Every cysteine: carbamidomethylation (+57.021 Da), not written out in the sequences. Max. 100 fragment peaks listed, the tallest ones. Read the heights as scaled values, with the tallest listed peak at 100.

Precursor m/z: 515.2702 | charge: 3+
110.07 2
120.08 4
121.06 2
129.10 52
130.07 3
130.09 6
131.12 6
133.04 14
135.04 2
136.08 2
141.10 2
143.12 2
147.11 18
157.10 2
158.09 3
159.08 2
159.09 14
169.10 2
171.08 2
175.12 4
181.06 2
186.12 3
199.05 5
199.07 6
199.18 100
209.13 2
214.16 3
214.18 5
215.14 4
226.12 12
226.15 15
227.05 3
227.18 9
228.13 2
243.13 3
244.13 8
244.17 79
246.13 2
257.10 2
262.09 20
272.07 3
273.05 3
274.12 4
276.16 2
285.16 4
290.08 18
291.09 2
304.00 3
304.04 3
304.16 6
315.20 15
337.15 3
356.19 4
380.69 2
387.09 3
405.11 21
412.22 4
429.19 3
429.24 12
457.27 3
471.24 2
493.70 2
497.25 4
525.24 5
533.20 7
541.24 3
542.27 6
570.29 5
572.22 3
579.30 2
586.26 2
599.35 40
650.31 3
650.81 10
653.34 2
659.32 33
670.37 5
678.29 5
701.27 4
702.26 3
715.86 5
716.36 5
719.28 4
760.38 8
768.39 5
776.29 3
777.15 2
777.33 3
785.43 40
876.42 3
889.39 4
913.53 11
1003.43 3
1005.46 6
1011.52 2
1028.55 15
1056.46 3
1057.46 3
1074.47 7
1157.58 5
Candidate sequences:
1. LICEDKWGLNAPK	0.99
Modifications: only the fixed ones; Theoretical neutral mass: 1542.7864 Da; Precursor mass error: +1.5 ppm; Matched intensity: 75%; Backbone bonds with an ion: 11 of 12; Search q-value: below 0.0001; Protein: Saccharopine dehydrogenase (LYS1, A0AAI8QG28); Protein positions: 458-470; Observed mass: 1542.789 Da; Residues whose order the peaks leave open: G8-L9
Labelled peaks: 129.10 = y1-H2O, 130.09 = y1-NH3, 133.04 = imm. C(cam), 141.10 = AP-CO internal, 147.11 = y1, 159.09 = imm. W, 169.10 = AP internal, 199.18 = a2, 226.15 = y2-H2O, 227.18 = b2, 228.13 = LN internal, 244.13 = DK internal, 244.17 = y2, 246.13 = IC-CO internal, 262.09 = CE-CO internal, 272.07 = CE-H2O internal, 274.12 = IC internal, 285.16 = GLN internal, 290.08 = CE internal, 315.20 = y3, 356.19 = GLNA internal, 387.09 = CED-H2O internal, 405.11 = CED internal, 412.22 = y4-NH3, 429.24 = y4, 457.27 = y8++, 533.20 = CEDK internal, 570.29 = y10-H2O++, 579.30 = y10++, 599.35 = y6, 650.31 = y11-H2O++, 650.81 = b11++, 659.32 = y11++, 715.86 = y12++, 716.36 = y12++ isotope, 768.39 = y7-NH3, 785.43 = y7, 913.53 = y8, 1011.52 = y9-NH3, 1028.55 = y9, 1157.58 = y10

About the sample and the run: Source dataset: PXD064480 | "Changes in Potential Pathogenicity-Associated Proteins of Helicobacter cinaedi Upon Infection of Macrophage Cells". The sample under study is from Helicobacter cinaedi CCUG 18818 = ATCC BAA-847. Bacterial cells lysed in SDS/urea, reduced with DTT, alkylated with iodoacetamide, trypsin digested, StageTip desalted; nanoLC on 50 cm C18 column, Q Exactive HF-X DDA top-15 HCD; Mascot and X! Tandem search. The sample: strain: ATCC BAA-847. Proteolytic enzyme: trypsin.